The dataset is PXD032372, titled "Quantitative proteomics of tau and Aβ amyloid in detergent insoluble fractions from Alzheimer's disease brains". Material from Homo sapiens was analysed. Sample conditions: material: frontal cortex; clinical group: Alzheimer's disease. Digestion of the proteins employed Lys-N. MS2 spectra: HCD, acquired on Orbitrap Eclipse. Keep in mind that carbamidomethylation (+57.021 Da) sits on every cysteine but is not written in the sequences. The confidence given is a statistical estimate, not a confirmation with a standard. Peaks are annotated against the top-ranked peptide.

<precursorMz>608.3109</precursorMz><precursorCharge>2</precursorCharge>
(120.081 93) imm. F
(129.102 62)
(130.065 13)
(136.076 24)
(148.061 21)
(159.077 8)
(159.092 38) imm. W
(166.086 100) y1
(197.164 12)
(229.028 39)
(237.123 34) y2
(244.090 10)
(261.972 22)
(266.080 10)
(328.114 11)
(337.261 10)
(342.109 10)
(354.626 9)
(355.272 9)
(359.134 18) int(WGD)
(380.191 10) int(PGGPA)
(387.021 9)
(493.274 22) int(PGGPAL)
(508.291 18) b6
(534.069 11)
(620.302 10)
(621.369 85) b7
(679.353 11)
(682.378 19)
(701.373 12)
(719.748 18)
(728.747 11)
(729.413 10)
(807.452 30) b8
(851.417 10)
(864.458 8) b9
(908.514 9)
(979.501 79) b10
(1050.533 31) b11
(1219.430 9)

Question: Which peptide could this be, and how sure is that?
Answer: KPGGPALWGDAF [99%]

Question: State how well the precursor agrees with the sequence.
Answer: Theoretical m/z = 608.3115, thus error = -1.0 ppm.

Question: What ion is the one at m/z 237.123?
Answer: The ion at m/z 237.123 is y2, corresponding to the last 2 residues (AF), charge 1+.

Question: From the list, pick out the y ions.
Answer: y1 and y2.

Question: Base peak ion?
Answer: Peak at m/z 166.086, assigned y1: the last residue (F), charge 1+.